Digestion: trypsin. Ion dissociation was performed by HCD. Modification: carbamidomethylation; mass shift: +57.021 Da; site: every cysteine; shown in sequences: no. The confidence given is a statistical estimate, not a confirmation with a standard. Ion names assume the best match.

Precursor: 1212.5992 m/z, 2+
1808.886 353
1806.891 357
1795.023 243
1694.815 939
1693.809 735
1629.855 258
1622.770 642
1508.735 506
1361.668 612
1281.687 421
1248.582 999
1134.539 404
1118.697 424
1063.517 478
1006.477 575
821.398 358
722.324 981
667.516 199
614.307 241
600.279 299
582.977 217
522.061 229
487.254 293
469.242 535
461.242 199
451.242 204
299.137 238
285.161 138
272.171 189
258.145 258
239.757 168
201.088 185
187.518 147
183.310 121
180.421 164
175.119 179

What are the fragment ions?
175.12 -> y1 +R, 461.24 -> y4 +NAT, 722.32 -> y6 +CT, 821.40 -> y7 +V, 1006.48 -> y9 +GQ, 1134.54 -> y10 +Q, 1248.58 -> y11 +N, 1361.67 -> y12 +L, 1508.74 -> y13 +F, 1622.77 -> y14 +N, 1693.81 -> y15 +A, 1806.89 -> y16 +L, 258.15 -> b3 +SAV, 487.25 -> b6 +ASA, 1063.52 -> b11, 469.24 -> b6-H2O, 600.28 -> b7-H2O, 1694.82 -> y15 isotope

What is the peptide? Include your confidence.
SAVASAMLANFLNQGQVCTNATR (0.99)

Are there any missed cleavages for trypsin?
None present.

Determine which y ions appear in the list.
y1, y4, y6, y7, y9, y10, y11, y12, y13, y14, y15 and y16.

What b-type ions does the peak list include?
b3, b6 and b11.